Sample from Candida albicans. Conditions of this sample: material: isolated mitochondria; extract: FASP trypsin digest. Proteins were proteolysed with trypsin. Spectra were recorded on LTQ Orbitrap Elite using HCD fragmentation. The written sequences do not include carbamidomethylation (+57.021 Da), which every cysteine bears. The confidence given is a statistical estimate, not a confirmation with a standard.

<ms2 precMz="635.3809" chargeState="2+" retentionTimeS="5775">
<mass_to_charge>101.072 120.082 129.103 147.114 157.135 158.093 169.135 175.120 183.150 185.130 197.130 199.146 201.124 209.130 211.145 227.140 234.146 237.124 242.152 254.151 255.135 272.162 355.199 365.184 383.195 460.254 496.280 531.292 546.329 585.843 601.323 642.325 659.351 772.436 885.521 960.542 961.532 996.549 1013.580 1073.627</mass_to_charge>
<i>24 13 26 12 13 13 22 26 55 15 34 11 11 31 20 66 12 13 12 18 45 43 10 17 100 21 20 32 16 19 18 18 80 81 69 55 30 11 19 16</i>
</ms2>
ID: VPISDLVLQASK
Probability correct: 99%
PTMs: none
Monoisotopic mass: 1268.7340 Da
Matched intensity: 20%
Cleavages seen: 6 of 11
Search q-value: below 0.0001
Neutral mass: 1268.747 Da
Residues whose order the peaks leave open: S4-V7, L8-A10
Fragment assignments: y1+ (147.11); y2+ (234.15); y5+ (546.33); y9+ (960.54); y10+ (1073.63); y11++ (585.84); b2+ (197.13); y1-H2O+ (129.10); a2+ (169.14); Imm-Q (101.07)